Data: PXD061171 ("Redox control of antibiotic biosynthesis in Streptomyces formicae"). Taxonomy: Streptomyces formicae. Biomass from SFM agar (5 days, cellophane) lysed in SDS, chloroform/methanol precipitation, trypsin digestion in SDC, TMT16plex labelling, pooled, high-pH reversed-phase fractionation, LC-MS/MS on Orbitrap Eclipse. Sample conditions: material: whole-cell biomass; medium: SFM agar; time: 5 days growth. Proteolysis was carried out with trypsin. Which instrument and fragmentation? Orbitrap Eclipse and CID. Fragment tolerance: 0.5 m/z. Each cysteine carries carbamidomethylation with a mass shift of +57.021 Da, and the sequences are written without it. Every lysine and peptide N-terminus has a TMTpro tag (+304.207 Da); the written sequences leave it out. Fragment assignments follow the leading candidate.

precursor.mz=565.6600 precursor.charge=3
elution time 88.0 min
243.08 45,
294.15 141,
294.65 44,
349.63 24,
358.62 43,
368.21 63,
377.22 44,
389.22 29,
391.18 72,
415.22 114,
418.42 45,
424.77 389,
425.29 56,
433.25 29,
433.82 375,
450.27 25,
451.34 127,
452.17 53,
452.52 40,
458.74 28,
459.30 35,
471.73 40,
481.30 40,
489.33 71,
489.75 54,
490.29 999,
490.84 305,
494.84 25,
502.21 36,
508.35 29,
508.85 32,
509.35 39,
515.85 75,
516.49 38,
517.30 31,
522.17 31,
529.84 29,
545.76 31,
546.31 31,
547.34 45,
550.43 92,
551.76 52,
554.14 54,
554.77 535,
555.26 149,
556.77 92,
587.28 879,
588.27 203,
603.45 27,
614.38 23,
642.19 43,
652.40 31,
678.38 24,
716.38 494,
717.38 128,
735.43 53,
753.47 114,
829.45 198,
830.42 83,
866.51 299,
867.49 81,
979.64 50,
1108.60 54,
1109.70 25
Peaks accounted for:
391.18,y3 +TDR
490.29,y4 +V
587.28,y5 +P
294.15,y5++
716.38,y6 +E
358.62,y6++
829.45,y7 +I
415.22,y7++
471.73,y8++ +L
652.40,b3 +VTF
753.47,b4 +T
866.51,b5 +L
433.82,b5++
979.64,b6 +I
1108.60,b7 +E
554.77,b7++
603.45,b8++ +P
735.43,b4-H2O
588.27,y5 isotope
717.38,y6 isotope
830.42,y7 isotope
867.49,b5 isotope
1109.70,b7 isotope
Top candidate: VTFTLIEPVTDR [99%]
Modified residues: only the fixed ones; Chemical formula: C71[13C]7H128N16[15N]2O23; Monoisotopic mass: 1693.9575 Da; Precursor mass error: +0.4 ppm; Intensity explained: 66%; Backbone bonds with an ion: 7 of 11; Species: Streptomyces formicae